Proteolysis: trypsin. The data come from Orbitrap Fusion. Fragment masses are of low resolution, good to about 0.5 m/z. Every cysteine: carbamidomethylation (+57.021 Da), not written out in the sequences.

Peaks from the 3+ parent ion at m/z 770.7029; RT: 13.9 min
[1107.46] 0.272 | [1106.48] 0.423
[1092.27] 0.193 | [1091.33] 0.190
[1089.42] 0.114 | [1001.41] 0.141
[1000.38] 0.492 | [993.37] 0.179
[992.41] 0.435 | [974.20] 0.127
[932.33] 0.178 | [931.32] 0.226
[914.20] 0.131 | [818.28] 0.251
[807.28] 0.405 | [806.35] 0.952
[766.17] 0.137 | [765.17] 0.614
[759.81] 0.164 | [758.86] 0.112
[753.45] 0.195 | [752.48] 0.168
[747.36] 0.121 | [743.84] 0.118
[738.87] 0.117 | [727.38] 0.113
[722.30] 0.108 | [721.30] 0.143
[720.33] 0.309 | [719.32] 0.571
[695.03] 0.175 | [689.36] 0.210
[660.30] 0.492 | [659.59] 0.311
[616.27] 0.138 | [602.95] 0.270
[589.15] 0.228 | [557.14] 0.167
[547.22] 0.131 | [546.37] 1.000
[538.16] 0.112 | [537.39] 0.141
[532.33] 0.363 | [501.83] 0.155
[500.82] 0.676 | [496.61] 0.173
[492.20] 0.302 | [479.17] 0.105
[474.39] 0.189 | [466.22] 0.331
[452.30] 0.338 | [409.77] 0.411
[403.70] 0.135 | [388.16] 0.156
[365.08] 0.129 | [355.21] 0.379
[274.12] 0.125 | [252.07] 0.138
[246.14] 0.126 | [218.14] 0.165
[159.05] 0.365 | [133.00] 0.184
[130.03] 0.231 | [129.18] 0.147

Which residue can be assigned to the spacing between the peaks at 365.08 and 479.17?
Subtraction gives 114.09, which matches the residue mass of asparagine (N) (114.04).

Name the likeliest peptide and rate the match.
LNHNHSDICINWSGGLHHAK
Probability correct: 99%

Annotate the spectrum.
y1-NH3: 130.03
W immonium: 159.05
y2: 218.14
y3: 355.21
b3: 365.08
y8(2+): 403.70
b7(2+): 409.77
b8(2+): 466.22
b4: 479.17
y4: 492.20
b9(2+): 546.37
b10(2+): 602.95
b5: 616.27
b11(2+): 660.30
y7: 719.32
y7+i: 720.33
b12-H2O(2+): 743.84
y13(2+): 747.36
y8: 806.35
y8+i: 807.28
b7: 818.28
b8: 931.32
y9: 992.41
y9+i: 993.37
y10-NH3: 1089.42
b9: 1091.33
y10: 1106.48
y10+i: 1107.46

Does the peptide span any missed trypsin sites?
No site was missed.